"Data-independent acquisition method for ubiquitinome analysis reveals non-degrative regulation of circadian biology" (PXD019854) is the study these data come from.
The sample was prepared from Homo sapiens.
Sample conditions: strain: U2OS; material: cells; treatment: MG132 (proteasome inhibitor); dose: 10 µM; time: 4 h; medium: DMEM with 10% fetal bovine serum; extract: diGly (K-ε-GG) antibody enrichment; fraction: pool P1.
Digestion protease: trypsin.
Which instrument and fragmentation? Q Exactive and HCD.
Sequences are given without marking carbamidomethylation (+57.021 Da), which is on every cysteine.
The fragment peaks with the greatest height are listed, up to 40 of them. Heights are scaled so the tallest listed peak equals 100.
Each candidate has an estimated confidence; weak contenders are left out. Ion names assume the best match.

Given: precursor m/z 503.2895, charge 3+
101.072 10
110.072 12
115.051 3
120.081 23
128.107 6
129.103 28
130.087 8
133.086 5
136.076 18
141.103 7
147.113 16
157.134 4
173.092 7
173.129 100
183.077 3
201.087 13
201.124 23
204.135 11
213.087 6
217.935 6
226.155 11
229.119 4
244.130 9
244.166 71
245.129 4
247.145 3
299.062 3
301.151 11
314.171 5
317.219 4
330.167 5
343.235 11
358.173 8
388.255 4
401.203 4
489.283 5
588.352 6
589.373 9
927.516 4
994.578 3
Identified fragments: {"147.113": "y1+", "244.166": "y2+", "343.235": "y3+", "589.373": "y5+", "994.578": "y7+", "201.124": "b2+", "330.167": "b3+", "401.203": "b4+", "129.103": "y1-H2O+", "130.087": "y1-NH3+", "226.155": "y2-H2O+", "489.283": "y7-NH3++", "173.129": "a2+", "173.092": "int EA-CO", "183.077": "int EA-H2O", "201.087": "int EA", "229.119": "int VE", "247.145": "int FV", "314.171": "int EAL", "588.352": "int K(+114.04)FVV", "120.081": "imm(F)", "136.076": "imm(Y)"}
Proposed sequence: TVEALYK(+114.04)FVVPK (confidence 99%)
Chemical formula: C72H114N16O19
Theoretical neutral mass: 1506.8446 Da
Cleavages seen: 8 of 11
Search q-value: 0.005
Protein: Solute carrier family 25 member 3 (SLC25A3, Q00325)
Location: 241-252
Species: Homo sapiens
Neutral mass: 1506.847 Da
Order not fixed by the main ion series: T1-V2, Y6-K7, F8-V9